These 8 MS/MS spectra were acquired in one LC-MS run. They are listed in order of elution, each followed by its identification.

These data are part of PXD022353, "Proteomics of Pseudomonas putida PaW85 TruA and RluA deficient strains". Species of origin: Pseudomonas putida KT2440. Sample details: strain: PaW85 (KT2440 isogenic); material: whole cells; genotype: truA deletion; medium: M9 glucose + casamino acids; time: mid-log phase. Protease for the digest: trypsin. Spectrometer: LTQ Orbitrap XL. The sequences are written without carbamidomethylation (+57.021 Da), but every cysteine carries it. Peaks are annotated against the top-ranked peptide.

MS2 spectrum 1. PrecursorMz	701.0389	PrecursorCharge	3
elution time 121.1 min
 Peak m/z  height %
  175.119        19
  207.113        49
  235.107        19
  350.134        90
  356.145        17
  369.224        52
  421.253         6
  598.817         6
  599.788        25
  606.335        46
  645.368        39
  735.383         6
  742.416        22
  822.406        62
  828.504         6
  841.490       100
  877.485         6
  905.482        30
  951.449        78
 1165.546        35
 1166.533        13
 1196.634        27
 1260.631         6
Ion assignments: 175.119 y1, 369.224 y3, 645.368 y5, 841.490 y7, 421.253 y7²⁺, 1196.634 y10, 598.817 y10²⁺, 742.416 b6, 905.482 b7, 1260.631 b10, 735.383 y12-H2O²⁺, 877.485 a7, 356.145 internal PEE
Top hit: KRDTLQYPEEPVYLPPR (0.90)
PTMs: none; Chemical formula: C96H149N25O28; Calculated monoisotopic mass: 2100.1004 Da; Matched intensity: 44%

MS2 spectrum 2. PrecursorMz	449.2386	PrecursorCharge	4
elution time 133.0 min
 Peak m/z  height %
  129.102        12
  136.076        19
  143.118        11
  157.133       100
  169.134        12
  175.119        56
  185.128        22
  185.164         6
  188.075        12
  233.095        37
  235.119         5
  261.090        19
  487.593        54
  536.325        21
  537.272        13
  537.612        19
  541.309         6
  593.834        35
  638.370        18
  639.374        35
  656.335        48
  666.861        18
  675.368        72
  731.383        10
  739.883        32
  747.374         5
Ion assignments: 175.119 y1, 536.325 y9²⁺, 593.834 y10²⁺, 675.368 y11²⁺, 739.883 y12²⁺, 537.272 y13³⁺, 185.128 b2, 666.861 y11-NH3²⁺, 731.383 y12-NH3²⁺, 157.133 a2, 233.095 internal ME-CO, 261.090 internal ME, 136.076 immonium Y
Top hit: ALMEYDETLRGALRR (0.90)
PTMs: none; Chemical formula: C76H128N24O24S; Calculated monoisotopic mass: 1792.9254 Da; Matched intensity: 65%

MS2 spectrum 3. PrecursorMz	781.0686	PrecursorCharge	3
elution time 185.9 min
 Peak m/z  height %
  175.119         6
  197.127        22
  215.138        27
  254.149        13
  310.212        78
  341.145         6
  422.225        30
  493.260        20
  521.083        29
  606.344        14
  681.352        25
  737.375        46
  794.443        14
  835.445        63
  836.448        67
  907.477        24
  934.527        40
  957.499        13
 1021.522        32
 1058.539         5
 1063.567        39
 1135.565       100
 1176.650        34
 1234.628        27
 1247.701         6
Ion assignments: 422.225 y4, 493.260 y5, 606.344 y6, 835.445 y8, 934.527 y9, 1063.567 y10, 1176.650 y11, 1247.701 y12, 1135.565 y23²⁺, 254.149 b3-H2O
Top hit: ATVTASASAGNYALEVTQLATSSK (0.90)
PTMs: none; Chemical formula: C99H165N27O38; Calculated monoisotopic mass: 2340.1809 Da; Matched intensity: 46%
Likely also present: ITLVNNAVNMGFIR, 2+, precursor 781.43. Ions: 175.119 y1, 215.138 b2, 737.375 y6, 836.448 y7, 907.477 y8, 1021.522 y9

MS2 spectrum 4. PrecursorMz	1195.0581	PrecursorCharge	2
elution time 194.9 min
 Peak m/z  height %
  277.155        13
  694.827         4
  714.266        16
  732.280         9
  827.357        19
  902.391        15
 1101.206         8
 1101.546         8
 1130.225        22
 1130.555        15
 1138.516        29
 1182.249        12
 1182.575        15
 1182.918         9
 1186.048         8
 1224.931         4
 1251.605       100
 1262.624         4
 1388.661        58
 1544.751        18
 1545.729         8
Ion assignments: 1251.605 y11, 1388.661 y12, 1544.751 y14, 732.280 b6, 902.391 b8, 1138.516 b10, 714.266 b6-H2O, 827.357 b7-H2O, 1186.048 precursor-H2O²⁺
Top hit: [Gln->pyro-Glu]-QQFDETIGVHPTAAEEFVTMR (0.90)
PTMs: cyclisation to pyroglutamate on the N-terminus; Chemical formula: C105H157N27O35S; Calculated monoisotopic mass: 2388.1056 Da; Matched intensity: 69%

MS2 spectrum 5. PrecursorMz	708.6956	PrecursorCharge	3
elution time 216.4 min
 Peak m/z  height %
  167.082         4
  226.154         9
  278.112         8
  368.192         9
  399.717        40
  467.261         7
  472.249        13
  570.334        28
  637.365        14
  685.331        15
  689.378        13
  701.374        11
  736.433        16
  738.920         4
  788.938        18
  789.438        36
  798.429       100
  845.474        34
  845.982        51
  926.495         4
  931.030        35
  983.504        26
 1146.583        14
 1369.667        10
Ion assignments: 570.334 y5, 701.374 y6, 798.429 y7, 399.717 y7²⁺, 926.495 y9, 983.504 y10, 1146.583 y11, 278.112 internal YGG, 368.192 internal PGVN, 467.261 internal PGVNV
Top hit: [Gln->pyro-Glu]-QMPGVNVVAVYGGAPMGPQLR (0.90)
PTMs: cyclisation to pyroglutamate on the N-terminus; Chemical formula: C94H150N26O26S2; Calculated monoisotopic mass: 2123.0656 Da; Matched intensity: 48%

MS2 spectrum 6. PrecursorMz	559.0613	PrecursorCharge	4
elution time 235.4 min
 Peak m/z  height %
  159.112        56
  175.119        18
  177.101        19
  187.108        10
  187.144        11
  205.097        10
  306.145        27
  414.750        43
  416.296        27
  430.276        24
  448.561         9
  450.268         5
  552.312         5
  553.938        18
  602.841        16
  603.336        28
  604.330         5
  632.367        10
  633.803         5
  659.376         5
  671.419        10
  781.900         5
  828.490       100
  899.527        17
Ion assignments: 416.296 y3, 632.367 y5, 828.490 y7, 414.750 y7²⁺, 899.527 y8, 450.268 y8²⁺, 552.312 y10²⁺, 602.841 y11²⁺, 659.376 y12²⁺, 187.108 b2, 159.112 a2, 177.101 internal GF-CO, 205.097 internal GF, 306.145 internal TGF
Top hit: SVTSPMSLIITGFAPVTDIRK (0.90)
PTMs: none; Chemical formula: C100H169N25O30S; Calculated monoisotopic mass: 2232.2188 Da; Matched intensity: 73%

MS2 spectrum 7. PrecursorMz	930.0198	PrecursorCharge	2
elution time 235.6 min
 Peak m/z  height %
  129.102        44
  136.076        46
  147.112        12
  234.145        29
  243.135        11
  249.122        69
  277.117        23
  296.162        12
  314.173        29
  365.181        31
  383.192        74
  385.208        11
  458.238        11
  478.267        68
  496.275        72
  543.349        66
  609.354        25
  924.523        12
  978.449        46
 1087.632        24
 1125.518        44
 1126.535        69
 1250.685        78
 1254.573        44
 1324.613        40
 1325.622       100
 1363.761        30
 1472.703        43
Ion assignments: 147.112 y1, 234.145 y2, 543.349 y5, 1250.685 y11, 1363.761 y12, 383.192 b4, 496.275 b5, 609.354 b6, 129.102 y1-H2O, 365.181 b4-H2O, 478.267 b5-H2O, 136.076 immonium Y
Top hit: [Gln->pyro-Glu]-QLGTILYDKLGMPVLSK (0.90)
PTMs: cyclisation to pyroglutamate on the N-terminus; Chemical formula: C86H143N19O24S; Calculated monoisotopic mass: 1858.0274 Da; Matched intensity: 49%

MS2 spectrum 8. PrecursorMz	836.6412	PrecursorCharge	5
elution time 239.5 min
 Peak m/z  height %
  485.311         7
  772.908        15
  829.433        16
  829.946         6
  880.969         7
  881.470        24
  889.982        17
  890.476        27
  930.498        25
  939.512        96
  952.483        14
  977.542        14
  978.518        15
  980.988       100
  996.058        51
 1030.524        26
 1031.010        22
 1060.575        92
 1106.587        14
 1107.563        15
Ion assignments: 485.311 y5, 978.518 y9, 772.908 y14²⁺, 829.433 y15²⁺, 952.483 y17²⁺, 980.988 y18²⁺, 1030.524 y19²⁺, 889.982 b17²⁺, 939.512 b18²⁺, 996.058 b19²⁺, 1060.575 b20²⁺, 880.969 b17-H2O²⁺, 881.470 b17-NH3²⁺, 930.498 b18-H2O²⁺, 890.476 b17²⁺ iso1
Top hit: IAALFRGEQLLHPSGSTVLEVGDMLCVIGHEHNLPALGK (0.90)
PTMs: only the fixed ones; Chemical formula: C185H300N52O54S2; Calculated monoisotopic mass: 4178.1769 Da; Matched intensity: 88%